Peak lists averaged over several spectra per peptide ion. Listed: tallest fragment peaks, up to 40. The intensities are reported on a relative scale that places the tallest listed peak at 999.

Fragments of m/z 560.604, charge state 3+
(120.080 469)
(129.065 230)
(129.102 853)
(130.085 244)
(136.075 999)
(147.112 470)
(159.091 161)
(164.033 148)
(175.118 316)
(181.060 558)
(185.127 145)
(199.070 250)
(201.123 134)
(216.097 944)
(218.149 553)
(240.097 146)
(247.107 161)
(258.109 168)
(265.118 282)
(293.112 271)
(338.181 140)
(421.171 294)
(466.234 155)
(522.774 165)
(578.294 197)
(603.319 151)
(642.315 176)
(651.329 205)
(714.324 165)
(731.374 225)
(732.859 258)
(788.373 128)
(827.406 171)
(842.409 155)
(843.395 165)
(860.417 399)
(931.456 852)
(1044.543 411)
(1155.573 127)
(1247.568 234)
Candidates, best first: {"SQYEQLAEQNRKDA": "99%"}
Modifications: none
Calculated monoisotopic mass: 1678.7911 Da
Share of listed intensity explained: 59%
Protein match: Keratin, type I cytoskeletal 10 (KRT10, P13645)
Matched peaks: Imm-Y (136.075), b2 (216.097), y8 (931.456), y9 (1044.543), y7 (860.417), internal QYE (421.171), internal YE-28 (265.118), internal YE (293.112), y12^2+ (732.859), b2-17 (199.070), y6 (731.374), y11^2+ (651.329), y10-17^2+ (578.294), y11-18^2+ (642.315), internal EQ (258.109), y9^2+ (522.774), y7-17 (843.395), y8^2+ (466.234), y7-18 (842.409), y5 (603.319), internal EQ-18 (240.097), internal LA (185.127), y13-17^2+ (788.373), y10-17 (1155.573)

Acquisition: The sample material stems from Homo sapiens. Fragmentation = HCD.